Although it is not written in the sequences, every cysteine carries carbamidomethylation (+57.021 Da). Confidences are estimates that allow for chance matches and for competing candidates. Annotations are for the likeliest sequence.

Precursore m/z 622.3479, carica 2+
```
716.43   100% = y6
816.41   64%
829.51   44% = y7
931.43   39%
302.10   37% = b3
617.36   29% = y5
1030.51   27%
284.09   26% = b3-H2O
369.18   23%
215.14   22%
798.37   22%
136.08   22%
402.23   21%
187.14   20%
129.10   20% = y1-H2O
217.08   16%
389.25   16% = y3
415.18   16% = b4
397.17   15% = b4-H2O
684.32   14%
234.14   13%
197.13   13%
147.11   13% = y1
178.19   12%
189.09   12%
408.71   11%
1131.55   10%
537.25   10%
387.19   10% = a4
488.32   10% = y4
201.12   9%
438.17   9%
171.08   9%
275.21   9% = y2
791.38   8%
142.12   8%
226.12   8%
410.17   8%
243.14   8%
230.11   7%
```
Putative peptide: EGDLIVEVNKK
Confidence: 0.99
Formula: C54H94N14O19; Calculated monoisotopic mass: 1242.6820 Da; Error: -0.6 ppm; Share of listed intensity explained: 43%; Cleavages seen: 8 of 10; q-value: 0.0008

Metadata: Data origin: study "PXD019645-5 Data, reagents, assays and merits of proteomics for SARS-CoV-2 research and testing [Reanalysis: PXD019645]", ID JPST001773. Protein digestion was performed with trypsin. Instrument = Orbitrap Fusion Lumos.